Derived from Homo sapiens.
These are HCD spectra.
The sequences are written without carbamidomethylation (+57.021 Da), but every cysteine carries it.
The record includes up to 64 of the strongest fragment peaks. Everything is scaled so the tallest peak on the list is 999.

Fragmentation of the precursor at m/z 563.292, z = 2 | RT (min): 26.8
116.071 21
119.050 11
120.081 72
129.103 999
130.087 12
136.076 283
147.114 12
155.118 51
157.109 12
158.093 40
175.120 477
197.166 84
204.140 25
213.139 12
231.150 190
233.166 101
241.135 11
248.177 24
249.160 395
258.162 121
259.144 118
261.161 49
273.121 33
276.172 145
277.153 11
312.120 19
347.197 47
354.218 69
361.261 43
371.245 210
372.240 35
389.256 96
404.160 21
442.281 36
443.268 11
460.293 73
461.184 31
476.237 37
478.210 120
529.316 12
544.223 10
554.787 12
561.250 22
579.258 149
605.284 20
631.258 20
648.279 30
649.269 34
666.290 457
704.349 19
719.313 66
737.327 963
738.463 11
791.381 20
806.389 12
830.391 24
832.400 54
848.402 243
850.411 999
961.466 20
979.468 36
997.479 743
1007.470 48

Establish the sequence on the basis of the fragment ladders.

Precursor neutral mass is 1124.569 Da (m/z 563.292, charge state 2+).

The y-ion series, read from the C-terminus, with a start of 19.018 (water plus a proton):
y1 175.120: +156.102 = R
y(n) 478.210: +303.090 = an open gap
y(n) 579.258: +101.048 = T
y(n) 666.290: +87.032 = S
y(n) 737.327: +71.037 = A
y(n) 850.411: +113.084 = L/I
y(n) 997.479: +147.068 = F
Delta (MH+ - last y): 128.10 = K

Stepping through the b ions from the N-terminus, beginning from a proton (1.007):
b2 276.172: +275.165 = a mass that would fit F + K
b3 389.256: +113.084 = L/I
b4 460.293: +71.037 = A

Result: KFLAST<gap 303.090>R, incomplete where a mass is shown. L stands for leucine or isoleucine, which have the same mass.

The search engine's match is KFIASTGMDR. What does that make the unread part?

- GMD: calculated 303.089, observed 303.090
The whole peptide comes to 1124.565 Da, against 1124.569 measured.

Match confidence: confident, 99%
Peaks accounted for: 175.120: y1 | 478.210: y4 | 579.258: y5 | 666.290: y6 | 737.327: y7 | 850.411: y8 | 997.479: y9 | 276.172: b2 | 389.256: b3 | 460.293: b4 | 476.237: b9²⁺ | 157.109: y1-H2O | 158.093: y1-NH3 | 273.121: y2-NH3 | 404.160: y3-NH3 | 461.184: y4-NH3 | 561.250: y5-H2O | 648.279: y6-H2O | 649.269: y6-NH3 | 719.313: y7-H2O | 832.400: y8-H2O | 979.468: y9-H2O | 258.162: b2-H2O | 259.144: b2-NH3 | 371.245: b3-H2O | 442.281: b4-H2O | 443.268: b4-NH3 | 529.316: b5-H2O | 248.177: a2 | 361.261: a3 | 233.166: int FI-CO | 261.161: int FI | 120.081: imm. F